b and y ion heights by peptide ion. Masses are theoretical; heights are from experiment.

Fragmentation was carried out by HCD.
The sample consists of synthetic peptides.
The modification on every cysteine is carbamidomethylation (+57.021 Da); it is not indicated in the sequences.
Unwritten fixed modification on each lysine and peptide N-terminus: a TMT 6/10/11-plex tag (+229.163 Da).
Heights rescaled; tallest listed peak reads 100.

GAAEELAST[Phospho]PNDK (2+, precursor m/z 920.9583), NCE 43
287.192(34) = b1
358.229(39) = b2
376.276(95) = y1
429.266(32) = b3
491.303(18) = y2
558.308(62) = b4
605.346(7) = y3
687.351(100) = b5
702.398(50) = y4
800.435(43) = b6
871.472(29) = b7
958.504(9) = b8

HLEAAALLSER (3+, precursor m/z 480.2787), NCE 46
175.119(29) = y1
184.118(8) = b1^2
240.660(7) = b2^2
304.162(4) = y2
305.182(29) = b3^2
340.700(20) = b4^2
367.229(100) = b1
376.219(1) = b5^2
391.194(17) = y3
480.313(25) = b2
504.278(20) = y4
609.356(26) = b3
617.362(9) = y5
680.393(14) = b4
688.399(9) = y6
751.430(8) = b5
759.436(4) = y7
822.467(2) = b6
830.473(3) = y8

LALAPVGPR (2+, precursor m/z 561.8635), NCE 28
175.119(11) = y1
329.193(11) = y3
343.254(86) = b1
414.291(45) = b2
525.314(36) = y5
527.375(47) = b3
596.352(47) = y6
598.413(100) = b4
709.436(35) = y7
780.473(99) = y8
794.534(49) = b6
851.555(29) = b7

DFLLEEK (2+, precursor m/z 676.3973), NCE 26
345.197(100) = b1
376.276(91) = y1
492.266(65) = b2
505.318(85) = y2
605.350(97) = b3
634.361(77) = y3
718.434(64) = b4
747.445(89) = y4
847.476(74) = b5
860.529(45) = y5
976.519(61) = b6
1007.597(82) = y6

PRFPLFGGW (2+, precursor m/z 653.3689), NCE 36
205.097(100) = y1
262.119(63) = y2
319.140(16) = y3
364.226(14) = b4^2
420.768(38) = b5^2
466.208(21) = y4
483.324(31) = b2
494.303(46) = b6^2
522.813(40) = b7^2
551.324(36) = b8^2
630.393(17) = b3
676.345(28) = y6
840.529(66) = b5
987.598(33) = b6
1044.619(37) = b7
1101.641(48) = b8

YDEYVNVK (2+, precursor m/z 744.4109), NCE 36
376.276(86) = y1
393.234(35) = b1
475.344(37) = y2
508.260(100) = b2
589.387(71) = y3
637.303(68) = b3
688.456(40) = y4
800.366(77) = b4
851.519(33) = y5
899.435(56) = b5
980.561(42) = y6
1013.478(62) = b6
1095.588(31) = y7
1112.546(33) = b7

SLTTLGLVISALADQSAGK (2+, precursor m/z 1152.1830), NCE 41
317.202(76) = b1
376.276(100) = y1
430.286(55) = b2
433.297(49) = y2
504.334(37) = y3
531.334(62) = b3
591.366(32) = y4
632.382(60) = b4
719.425(25) = y5
745.466(34) = b5
802.487(95) = b6
834.452(17) = y6
905.489(19) = y7
915.571(52) = b7
1014.640(26) = b8

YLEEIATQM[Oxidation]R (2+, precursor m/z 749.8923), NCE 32
175.119(52) = y1
393.234(75) = b1
506.318(42) = b2
622.298(6) = y5
635.360(51) = b3
735.382(8) = y6
764.403(100) = b4
864.424(8) = y7
877.487(62) = b5
948.524(69) = b6
993.467(12) = y8
1049.572(34) = b7
1106.551(13) = y9
1177.630(18) = b8

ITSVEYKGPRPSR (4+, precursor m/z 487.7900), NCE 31
175.119(28) = y1
335.193(4) = y6^2
343.254(7) = b1
359.204(16) = y3
397.238(100) = y8^3
444.302(6) = b2
473.275(10) = y10^3
502.286(5) = y11^3
530.652(7) = b10^3
531.334(46) = b3
535.969(28) = y12^3
592.014(26) = b12^3
630.402(28) = b4
640.387(20) = b7^2
659.875(4) = y9^2
668.897(8) = b8^2
759.445(53) = b5
803.449(11) = y12^2